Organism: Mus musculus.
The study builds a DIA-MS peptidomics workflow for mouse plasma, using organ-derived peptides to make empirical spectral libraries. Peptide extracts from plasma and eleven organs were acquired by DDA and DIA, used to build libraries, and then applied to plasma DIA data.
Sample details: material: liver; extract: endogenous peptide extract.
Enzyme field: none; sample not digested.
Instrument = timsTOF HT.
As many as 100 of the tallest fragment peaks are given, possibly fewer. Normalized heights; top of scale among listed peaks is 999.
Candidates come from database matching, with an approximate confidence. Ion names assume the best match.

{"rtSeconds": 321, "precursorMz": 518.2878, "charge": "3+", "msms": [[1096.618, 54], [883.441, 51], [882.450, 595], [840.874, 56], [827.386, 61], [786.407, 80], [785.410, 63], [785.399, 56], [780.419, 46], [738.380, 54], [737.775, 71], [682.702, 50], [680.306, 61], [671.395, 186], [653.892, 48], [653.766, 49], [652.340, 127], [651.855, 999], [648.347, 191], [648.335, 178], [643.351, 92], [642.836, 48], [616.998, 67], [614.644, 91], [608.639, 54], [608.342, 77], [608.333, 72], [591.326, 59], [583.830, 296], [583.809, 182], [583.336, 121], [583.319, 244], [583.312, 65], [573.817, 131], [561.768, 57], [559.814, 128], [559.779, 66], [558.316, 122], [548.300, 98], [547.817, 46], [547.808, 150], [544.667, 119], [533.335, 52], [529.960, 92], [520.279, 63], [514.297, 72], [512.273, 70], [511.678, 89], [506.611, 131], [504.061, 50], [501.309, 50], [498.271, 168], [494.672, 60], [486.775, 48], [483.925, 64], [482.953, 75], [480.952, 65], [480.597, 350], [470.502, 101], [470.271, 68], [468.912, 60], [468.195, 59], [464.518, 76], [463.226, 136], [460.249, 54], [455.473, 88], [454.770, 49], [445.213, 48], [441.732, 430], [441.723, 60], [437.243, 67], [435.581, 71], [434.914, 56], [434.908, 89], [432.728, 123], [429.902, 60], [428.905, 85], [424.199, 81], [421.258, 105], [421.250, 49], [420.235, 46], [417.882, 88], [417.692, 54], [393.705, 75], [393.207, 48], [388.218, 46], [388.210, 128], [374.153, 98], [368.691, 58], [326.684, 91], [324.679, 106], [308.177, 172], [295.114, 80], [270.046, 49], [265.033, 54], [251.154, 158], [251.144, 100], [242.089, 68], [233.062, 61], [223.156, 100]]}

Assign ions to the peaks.
223.16 a2 | 251.15 b2 | 324.68 y7^2+ | 388.21 b3 | 393.21 y8^2+ | 420.24 PHGK internal | 421.26 HAVI internal | 432.73 y9-H2O^2+ | 434.91 y13^3+ | 441.73 y9^2+ | 445.21 y5-H2O | 463.23 y5 | 498.27 y10^2+ | 512.27 precursor-H2O^3+ | 547.81 y11^2+ | 558.32 b5 | 583.32 y12^2+ | 591.33 y6 | 643.35 y13-NH3^2+ | 648.35 y7 | 651.86 y13^2+ | 671.40 b6 | 785.40 y8 | 882.45 y9

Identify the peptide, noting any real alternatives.
LHHAVIPHGKGGRSS (99%)